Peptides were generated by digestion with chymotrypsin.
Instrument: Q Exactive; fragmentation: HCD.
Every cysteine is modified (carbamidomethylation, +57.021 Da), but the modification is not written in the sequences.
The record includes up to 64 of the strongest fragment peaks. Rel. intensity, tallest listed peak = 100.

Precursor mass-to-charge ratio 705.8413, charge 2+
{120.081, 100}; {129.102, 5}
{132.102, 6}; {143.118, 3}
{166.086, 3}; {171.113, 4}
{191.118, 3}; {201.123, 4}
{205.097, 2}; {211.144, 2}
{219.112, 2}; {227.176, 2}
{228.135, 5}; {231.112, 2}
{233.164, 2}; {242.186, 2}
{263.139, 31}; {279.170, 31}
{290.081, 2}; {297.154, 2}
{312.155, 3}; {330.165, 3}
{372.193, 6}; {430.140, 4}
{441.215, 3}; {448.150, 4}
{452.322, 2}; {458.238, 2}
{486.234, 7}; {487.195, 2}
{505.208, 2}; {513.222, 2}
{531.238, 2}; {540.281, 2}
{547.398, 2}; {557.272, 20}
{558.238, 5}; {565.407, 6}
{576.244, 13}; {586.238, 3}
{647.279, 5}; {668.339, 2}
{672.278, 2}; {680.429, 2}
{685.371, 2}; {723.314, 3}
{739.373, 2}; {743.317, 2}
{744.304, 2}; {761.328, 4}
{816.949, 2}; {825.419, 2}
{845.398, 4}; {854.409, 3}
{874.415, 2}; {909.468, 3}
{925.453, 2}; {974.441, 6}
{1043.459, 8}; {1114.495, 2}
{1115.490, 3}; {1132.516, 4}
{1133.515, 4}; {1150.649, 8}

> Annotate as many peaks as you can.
{"132.10": "y1", "279.17": "y2", "854.41": "y7", "925.45": "y8", "372.19": "b3", "486.23": "b4", "557.27": "b5", "685.37": "b6", "845.40": "b7", "974.44": "b8", "531.24": "b9 2+", "1132.52": "b10", "668.34": "b6-NH3", "1043.46": "b9-H2O", "1114.50": "b10-H2O", "1115.49": "b10-NH3", "558.24": "b10-NH3 2+", "231.11": "a2", "458.24": "a4", "191.12": "int. AF-CO", "219.11": "int. AF", "228.14": "int. LN", "290.08": "int. CE", "448.15": "int. CESA", "505.21": "int. KCES", "120.08": "imm(F)", "1133.52": "b10 isotope"}

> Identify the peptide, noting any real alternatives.
1. (pyro)-QFLNAKCESAFL	99%

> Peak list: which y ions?
y1, y2, y7 and y8.

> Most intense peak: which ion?
mz=120.081; ion=imm(F); description=the immonium ion of phenylalanine